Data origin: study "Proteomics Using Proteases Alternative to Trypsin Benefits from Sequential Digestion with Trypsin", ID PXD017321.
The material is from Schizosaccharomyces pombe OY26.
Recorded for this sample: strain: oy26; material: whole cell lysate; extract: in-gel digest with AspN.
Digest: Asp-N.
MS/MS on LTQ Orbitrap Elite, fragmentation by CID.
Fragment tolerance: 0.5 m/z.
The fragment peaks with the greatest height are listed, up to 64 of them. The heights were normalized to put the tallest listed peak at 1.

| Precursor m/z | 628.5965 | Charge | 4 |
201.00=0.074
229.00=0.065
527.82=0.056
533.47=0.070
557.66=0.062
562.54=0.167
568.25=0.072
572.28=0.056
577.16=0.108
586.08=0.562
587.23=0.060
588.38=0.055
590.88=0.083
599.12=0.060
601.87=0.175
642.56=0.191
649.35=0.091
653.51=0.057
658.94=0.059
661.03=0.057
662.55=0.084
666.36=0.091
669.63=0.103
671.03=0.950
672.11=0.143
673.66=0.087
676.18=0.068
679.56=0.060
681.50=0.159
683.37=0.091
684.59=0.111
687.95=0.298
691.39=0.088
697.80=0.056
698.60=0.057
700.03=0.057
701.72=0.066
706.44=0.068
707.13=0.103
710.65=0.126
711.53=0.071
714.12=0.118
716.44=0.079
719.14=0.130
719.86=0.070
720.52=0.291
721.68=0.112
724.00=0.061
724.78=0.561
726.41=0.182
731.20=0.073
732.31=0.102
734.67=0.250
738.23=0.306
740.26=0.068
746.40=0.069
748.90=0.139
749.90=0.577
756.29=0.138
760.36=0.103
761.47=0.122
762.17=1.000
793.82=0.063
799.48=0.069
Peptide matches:
- DIAGLTKGASTGVGLGNAFLSHVRAV (confidence 99%)
Calculated mass: 2510.3605 Da | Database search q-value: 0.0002 | Source protein: Obg-like ATPase 1 (SPAC27E2.03c, O13998) | Location: 91-116 | Protein's organism: Schizosaccharomyces pombe | Order taken from the database: D1-I2, G4-G8, S10-T11, L15-G16, N17-V26
Annotation:
| m/z | ion |
|---|---|
| 229.00 | b2 |
| 562.54 | y17^3+ |
| 642.56 | y12^2+ |
| 671.03 | y13^2+ |
| 681.50 | y21^3+ or b7-H2O |
| 700.03 | b16^2+ |
| 720.52 | y14^2+ |
| 738.23 | y23^3+ |
| 748.90 | y15^2+ |
| 756.29 | b8 |
| 762.17 | y24^3+ |